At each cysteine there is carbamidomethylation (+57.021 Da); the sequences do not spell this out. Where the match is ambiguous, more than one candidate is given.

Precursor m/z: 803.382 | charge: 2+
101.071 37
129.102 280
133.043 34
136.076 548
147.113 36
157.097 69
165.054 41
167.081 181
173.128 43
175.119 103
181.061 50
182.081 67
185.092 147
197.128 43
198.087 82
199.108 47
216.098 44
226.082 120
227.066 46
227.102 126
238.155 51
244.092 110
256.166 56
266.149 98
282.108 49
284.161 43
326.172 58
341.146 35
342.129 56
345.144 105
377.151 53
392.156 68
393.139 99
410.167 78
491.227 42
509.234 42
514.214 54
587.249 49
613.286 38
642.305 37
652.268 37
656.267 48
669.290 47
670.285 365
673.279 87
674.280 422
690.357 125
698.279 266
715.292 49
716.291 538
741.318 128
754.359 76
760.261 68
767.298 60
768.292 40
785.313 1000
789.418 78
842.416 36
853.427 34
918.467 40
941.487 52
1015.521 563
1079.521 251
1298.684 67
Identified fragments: 101.071 -> a1; 136.076 -> imm. Y; 175.119 -> y1; 216.098 -> a2; 226.082 -> b2-H2O; 227.066 -> b2-NH3; 244.092 -> b2; 341.146 -> b3; 410.167 -> b4-H2O; 509.234 -> b5-H2O; 690.357 -> y6-CH4SO; 754.359 -> y6; 853.427 -> y7; 918.467 -> y8-CH4SO; 1015.521 -> y9-CH4SO; 1079.521 -> y9; 1298.684 -> y12-CH4SO
Best match: QDPSVPEVPYM[+15.9949]TAR (0.75)
Precursor neutral mass: 1604.749 Da

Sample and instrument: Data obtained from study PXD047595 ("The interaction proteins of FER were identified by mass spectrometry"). In terms of species, the sample is from Arabidopsis thaliana. The sample: genotype: FER-GFP transgenic; treatment: FER-GFP pull-down. Proteins were subjected to digestion with trypsin. The instrument in this experiment was Q Exactive Plus; ions were fragmented by HCD.